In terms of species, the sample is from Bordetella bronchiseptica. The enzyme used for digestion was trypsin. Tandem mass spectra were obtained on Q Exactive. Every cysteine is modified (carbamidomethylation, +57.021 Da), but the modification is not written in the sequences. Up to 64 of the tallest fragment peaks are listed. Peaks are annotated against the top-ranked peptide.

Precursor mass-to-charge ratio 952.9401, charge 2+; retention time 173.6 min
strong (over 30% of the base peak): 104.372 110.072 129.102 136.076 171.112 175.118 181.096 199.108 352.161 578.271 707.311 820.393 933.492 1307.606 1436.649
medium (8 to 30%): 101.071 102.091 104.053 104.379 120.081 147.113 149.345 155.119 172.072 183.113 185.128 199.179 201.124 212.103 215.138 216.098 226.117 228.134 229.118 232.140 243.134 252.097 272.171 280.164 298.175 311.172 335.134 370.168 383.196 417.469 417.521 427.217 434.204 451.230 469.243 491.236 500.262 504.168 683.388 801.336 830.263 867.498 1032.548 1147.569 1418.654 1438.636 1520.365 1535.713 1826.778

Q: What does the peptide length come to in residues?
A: Peptide length = 18 residues.

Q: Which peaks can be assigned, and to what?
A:
- 175.12: y(1) +R
- 232.14: y(2) +G
- 491.24: y(5) +GAM
- 578.27: y(6) +S
- 707.31: y(7) +E
- 820.39: y(8) +L
- 933.49: y(9) +L
- 1032.55: y(10) +V
- 1147.57: y(11) +D
- 1307.61: y(12) +C
- 1436.65: y(13) +E
- 1535.71: y(14) +V
- 172.07: b(2) +GN
- 370.17: b(4) +PT
- 469.24: b(5) +V
- 1418.65: y(13)-H2O
- 252.10: b(3)-NH3
- 352.16: b(4)-H2O
- 451.23: b(5)-H2O
- 171.11: PT-CO internal
- 181.10: PT-H2O internal
- 183.11: TV-H2O internal
- 199.11: PT internal
- 201.12: TV internal
- 212.10: NP internal
- 215.14: LE-CO internal
- 216.10: SGA internal
- 229.12: VE internal
- 243.13: LE internal
- 280.16: PTV-H2O internal
- 298.18: PTV internal
- 427.22: PTVE internal
- 104.05: imm. M

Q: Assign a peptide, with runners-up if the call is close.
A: GNPTVECDVLLESGAMGR - 90%

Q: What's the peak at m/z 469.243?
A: m/z 469.243 represents b(5), namely the first 5 residues (GNPTV), charge 1+.

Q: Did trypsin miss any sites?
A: There are none.

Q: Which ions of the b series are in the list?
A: b2, b4 and b5.

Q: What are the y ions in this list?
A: y1, y2, y5, y6, y7, y8, y9, y10, y11, y12, y13 and y14.